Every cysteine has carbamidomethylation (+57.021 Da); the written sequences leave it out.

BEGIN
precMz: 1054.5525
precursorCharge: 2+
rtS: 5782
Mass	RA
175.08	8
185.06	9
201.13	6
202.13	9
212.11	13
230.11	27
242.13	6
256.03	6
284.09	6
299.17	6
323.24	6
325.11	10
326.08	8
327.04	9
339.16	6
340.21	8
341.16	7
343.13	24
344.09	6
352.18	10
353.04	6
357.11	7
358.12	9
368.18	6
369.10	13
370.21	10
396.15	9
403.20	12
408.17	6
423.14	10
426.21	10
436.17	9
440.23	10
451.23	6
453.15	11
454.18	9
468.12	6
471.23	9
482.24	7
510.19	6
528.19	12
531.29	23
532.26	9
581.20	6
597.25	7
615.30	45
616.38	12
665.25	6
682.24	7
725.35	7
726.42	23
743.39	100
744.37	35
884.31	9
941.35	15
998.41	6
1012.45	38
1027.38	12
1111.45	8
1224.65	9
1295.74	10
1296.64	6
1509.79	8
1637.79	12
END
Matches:
1. NDLQGATLAIVPGDPDRVEK - high, 99%
PTMs: none; Monoisotopic mass: 2107.0909 Da; Precursor mass error: -0.2 ppm; Intensity explained: 57%; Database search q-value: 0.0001; Observed mass: 2107.090 Da; Stretches of unproven order: N1-D2, T7-L8, P12-D14, P15-D16, R17-K20
Marked peaks:
531.29 y4+
743.39 y6+
1012.45 y9+
1111.45 y10+
1224.65 y11+
1295.74 y12+
1509.79 y14+
1637.79 y16+
230.11 b2+
343.13 b3+
471.23 b4+
528.19 b5+
884.31 b9+
357.11 y3-H2O+
358.12 y3-NH3+
725.35 y6-H2O+
726.42 y6-NH3+
212.11 b2-H2O+
325.11 b3-H2O+
453.15 b4-H2O+
510.19 b5-H2O+
581.20 b6-H2O+
682.24 b7-H2O+
202.13 a2+
532.26 y4+ iso1
744.37 y6+ iso1
1296.64 y12+ iso1

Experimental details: Sample source (organism): Escherichia coli. Enzyme: trypsin. The measurements were made on Orbitrap Fusion Lumos. MS2 resolution: low (0.5 m/z tolerance).